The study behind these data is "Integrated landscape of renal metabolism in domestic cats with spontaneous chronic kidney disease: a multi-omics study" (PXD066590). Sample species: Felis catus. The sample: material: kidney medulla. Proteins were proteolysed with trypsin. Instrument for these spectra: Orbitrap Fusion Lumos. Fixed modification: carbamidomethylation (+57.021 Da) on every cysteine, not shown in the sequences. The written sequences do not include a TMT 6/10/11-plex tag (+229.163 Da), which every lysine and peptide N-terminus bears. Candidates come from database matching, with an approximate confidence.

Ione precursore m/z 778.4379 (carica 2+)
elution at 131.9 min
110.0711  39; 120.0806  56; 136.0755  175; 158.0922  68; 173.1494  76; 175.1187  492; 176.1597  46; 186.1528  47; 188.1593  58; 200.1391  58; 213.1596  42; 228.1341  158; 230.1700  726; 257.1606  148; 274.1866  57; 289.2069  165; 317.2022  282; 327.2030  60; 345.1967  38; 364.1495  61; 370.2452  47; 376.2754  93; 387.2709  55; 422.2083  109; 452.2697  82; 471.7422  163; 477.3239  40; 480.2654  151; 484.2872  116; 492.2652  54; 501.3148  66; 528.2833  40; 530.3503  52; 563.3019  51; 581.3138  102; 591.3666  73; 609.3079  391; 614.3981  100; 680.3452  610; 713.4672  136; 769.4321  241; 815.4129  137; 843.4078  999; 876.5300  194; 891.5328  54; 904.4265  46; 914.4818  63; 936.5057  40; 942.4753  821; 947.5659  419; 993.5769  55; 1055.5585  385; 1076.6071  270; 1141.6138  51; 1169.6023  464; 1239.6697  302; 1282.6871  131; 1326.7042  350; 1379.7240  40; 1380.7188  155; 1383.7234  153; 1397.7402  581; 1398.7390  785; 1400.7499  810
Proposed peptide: SYEAYVLNIVR
Reliability: very high
Molecular formula: C69[13C]4H115N16[15N]O20
Error: +0.2 ppm
Backbone bonds with an ion: 10 of 10
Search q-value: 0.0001
Protein match: Sodium/potassium-transporting ATPase subunit beta (ATP1B1, A0ABI7W9M3)
Position in protein: 97-107
Taxon: Felis catus
Marked peaks: imm(Y) (136.0755), y1-NH3+ (158.0922), y1+ (175.1187), internal LN-CO (200.1391), internal VL (213.1596), internal LN (228.1341), intact tag (230.1700), y2-NH3+ (257.1606), y2+ (274.1866), a1+ (289.2069), b1+ (317.2022), internal VLN (327.2030), internal YEA (364.1495), y3-NH3+ (370.2452), y3+ (387.2709), a2+ (452.2697), b2+ (480.2654), y4-NH3+ (484.2872), y4+ (501.3148), a3+ (581.3138), b3+ (609.3079), y5+ (614.3981), b4+ (680.3452), y6+ (713.4672), prec-H2O++ (769.4321), a5+ (815.4129), b5+ (843.4078), y7+ (876.5300), a6+ (914.4818), b6+ (942.4753), y8+ (947.5659), b7+ (1055.5585), y9+ (1076.6071), a8+ (1141.6138), b8+ (1169.6023), y10+ (1239.6697), b9+ (1282.6871)